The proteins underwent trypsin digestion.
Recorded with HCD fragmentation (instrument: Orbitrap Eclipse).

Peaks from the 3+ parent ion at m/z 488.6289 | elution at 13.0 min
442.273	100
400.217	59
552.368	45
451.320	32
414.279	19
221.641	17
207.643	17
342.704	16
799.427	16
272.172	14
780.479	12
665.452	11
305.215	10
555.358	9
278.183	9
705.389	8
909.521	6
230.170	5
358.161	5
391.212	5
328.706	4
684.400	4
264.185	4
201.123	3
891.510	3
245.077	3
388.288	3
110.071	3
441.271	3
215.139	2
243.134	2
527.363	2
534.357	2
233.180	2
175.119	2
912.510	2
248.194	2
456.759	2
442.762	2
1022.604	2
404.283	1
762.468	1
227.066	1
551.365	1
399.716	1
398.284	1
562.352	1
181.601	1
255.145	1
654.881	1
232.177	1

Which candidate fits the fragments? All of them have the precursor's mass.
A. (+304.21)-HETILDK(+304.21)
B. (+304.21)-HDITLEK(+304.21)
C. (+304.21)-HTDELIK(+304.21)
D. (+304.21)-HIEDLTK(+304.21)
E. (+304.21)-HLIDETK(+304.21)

D - (+304.21)-HIEDLTK(+304.21). Number of matched b and y ions: 4 for A, 5 for B, 4 for C, 16 for D and 10 for E.

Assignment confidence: 0.99
Annotation:
mz,ion
110.071,H immonium
215.139,int(LT)
221.641,b1²⁺
227.066,int(ED-H2O)
243.134,int(IE)
245.077,int(ED)
278.183,b2²⁺
305.215,whole tag
342.704,b3²⁺
358.161,int(IED)
391.212,b4-H2O²⁺
400.217,b4²⁺
414.279,a1
442.273,b1
451.320,y1
456.759,b5²⁺
527.363,a2
534.357,y2-H2O
552.368,y2
555.358,b2
665.452,y3
684.400,b3
762.468,y4-H2O
780.479,y4
799.427,b4
891.510,y5-H2O
909.521,y5
912.510,b5
1022.604,y6